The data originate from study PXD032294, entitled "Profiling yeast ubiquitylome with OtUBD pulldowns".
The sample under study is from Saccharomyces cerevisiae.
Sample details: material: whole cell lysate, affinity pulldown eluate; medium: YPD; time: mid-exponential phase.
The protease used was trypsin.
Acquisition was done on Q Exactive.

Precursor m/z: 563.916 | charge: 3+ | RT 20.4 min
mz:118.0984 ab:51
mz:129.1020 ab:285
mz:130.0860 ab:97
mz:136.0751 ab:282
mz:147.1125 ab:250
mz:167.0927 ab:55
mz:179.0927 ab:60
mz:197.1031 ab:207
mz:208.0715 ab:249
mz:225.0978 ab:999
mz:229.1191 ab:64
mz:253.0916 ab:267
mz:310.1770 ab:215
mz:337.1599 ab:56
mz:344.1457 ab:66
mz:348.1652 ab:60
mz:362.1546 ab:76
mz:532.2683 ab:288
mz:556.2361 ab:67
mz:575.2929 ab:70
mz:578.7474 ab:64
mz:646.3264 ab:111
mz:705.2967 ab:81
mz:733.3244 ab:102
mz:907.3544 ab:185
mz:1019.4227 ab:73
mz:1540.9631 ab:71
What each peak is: 129.1020 is y1-H2O; 130.0860 is y1-NH3; 136.0751 is imm Y; 147.1125 is y1; 197.1031 is a2; 225.0978 is b2; 229.1191 is internal DI; 253.0916 is internal HD; 310.1770 is y2; 337.1599 is internal HAQ; 344.1457 is b3-H2O; 362.1546 is b3; 575.2929 is y4; 646.3264 is y5; 705.2967 is b6; 733.3244 is y12++; 907.3544 is b8
Best match: SHHDIDSDHAQHYK (prob. 99%)
Calculated monoisotopic mass: 1688.7291 Da
Bonds covered: 8 of 13
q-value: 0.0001
Protein match: Protein transport protein SEC23 (SEC23, P15303)
Species: Saccharomyces cerevisiae